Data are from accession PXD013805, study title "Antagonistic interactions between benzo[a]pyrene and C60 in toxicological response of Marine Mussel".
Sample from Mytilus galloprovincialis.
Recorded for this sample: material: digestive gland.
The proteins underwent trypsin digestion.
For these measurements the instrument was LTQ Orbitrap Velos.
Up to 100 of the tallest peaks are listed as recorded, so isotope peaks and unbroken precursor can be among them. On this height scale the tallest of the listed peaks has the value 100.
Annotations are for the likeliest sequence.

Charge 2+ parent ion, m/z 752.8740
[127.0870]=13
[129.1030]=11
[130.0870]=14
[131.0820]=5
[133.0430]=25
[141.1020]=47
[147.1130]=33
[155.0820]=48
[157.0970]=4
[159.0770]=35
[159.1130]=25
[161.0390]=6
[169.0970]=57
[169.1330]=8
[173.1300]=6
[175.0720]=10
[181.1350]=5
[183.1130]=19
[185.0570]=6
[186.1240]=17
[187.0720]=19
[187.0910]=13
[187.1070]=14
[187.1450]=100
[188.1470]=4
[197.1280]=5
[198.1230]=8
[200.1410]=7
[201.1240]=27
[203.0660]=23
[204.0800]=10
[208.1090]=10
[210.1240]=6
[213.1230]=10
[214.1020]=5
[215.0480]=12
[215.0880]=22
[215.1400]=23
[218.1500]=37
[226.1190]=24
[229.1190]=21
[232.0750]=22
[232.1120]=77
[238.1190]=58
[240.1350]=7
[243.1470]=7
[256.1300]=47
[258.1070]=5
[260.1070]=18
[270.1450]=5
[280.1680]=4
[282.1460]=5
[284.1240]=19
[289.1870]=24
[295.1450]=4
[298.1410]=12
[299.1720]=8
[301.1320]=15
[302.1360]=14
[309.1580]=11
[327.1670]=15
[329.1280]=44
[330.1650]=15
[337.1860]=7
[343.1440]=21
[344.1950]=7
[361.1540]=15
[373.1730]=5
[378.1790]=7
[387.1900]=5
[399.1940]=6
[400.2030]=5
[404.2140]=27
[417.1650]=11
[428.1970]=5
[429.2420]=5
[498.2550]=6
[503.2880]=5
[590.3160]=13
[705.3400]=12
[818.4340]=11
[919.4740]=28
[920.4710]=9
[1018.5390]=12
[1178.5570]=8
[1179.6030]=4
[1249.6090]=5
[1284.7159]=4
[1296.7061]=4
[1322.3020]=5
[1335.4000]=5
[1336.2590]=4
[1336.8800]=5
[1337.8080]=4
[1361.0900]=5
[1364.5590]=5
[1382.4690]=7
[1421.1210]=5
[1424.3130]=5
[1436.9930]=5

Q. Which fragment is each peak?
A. 147.1130 y1 +K, 218.1500 y2 +A, 289.1870 y3 +A, 404.2140 y4 +D, 503.2880 y5 +V, 590.3160 y6 +S, 705.3400 y7 +D, 818.4340 y8 +L, 919.4740 y9 +T, 1018.5390 y10 +V, 1249.6090 y12 +AC[Carbamidomethyl], 159.0770 b2 +TG, 256.1300 b3 +P, 327.1670 b4 +A, 129.1030 y1-H2O, 130.0870 y1-NH3, 200.1410 y2-H2O, 201.1240 y2-NH3, 387.1900 y4-NH3, 238.1190 b3-H2O, 309.1580 b4-H2O, 131.0820 a2, 299.1720 a4, 226.1190 int GPA, 258.1070 int DAA, 284.1240 int DSV-H2O, 302.1360 int DSV, 329.1280 int PAC[Carbamidomethyl], 330.1650 int TLD, 343.1440 int C[Carbamidomethyl]VT-H2O, 361.1540 int C[Carbamidomethyl]VT, 373.1730 int SVDA, 417.1650 int DSVD, 428.1970 int PAC[Carbamidomethyl]V, 133.0430 imm(C(cam)), 920.4710 y9 iso1

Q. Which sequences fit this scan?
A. TGPAC[Carbamidomethyl]VTLDSVDAAK
Match confidence: 99%

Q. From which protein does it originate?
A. Protein disulfide-isomerase (MGAL_10B011470, A0A8B6EJ02), residues 129 to 143; it is shared, with other genes numbering 1.